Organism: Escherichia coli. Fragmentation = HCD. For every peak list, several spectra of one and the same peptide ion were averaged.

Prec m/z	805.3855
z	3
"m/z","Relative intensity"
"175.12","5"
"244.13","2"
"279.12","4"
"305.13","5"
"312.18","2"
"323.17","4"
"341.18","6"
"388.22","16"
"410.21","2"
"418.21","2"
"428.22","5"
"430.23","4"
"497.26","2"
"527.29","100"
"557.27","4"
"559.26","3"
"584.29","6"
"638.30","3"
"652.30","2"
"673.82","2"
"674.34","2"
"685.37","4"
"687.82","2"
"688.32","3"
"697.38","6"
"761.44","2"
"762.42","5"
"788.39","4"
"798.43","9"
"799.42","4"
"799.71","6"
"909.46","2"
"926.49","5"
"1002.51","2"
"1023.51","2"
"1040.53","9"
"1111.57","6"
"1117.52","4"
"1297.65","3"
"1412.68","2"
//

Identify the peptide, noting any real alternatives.
RAEAEKWMDWANQTLSNAHR
Chance of being right: 0.99

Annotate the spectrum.
175.12 y1, 312.18 y2, 430.23 internal QTLS, 497.26 y4, 557.27 b5, 559.26 b9++, 584.29 y5, 652.30 b10++, 685.37 b6, 687.82 b11++, 688.32 b11++ isotope, 697.38 y6, 798.43 y7, 799.42 y7 isotope, 799.71 precursor-NH3+++, 909.46 y8-NH3, 926.49 y8, 1023.51 y9-NH3, 1040.53 y9, 1111.57 y10, 1117.52 b9, 1297.65 y11, 1412.68 y12

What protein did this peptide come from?
Glutathione S-transferase GstB (gstB, P0ACA7), residues 92 to 111.

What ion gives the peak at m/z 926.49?
The peak at m/z 926.49 belongs to y8, i.e. the last 8 residues (QTLSNAHR), charge 1+.

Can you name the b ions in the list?
b5, b6, b9, b10 and b11.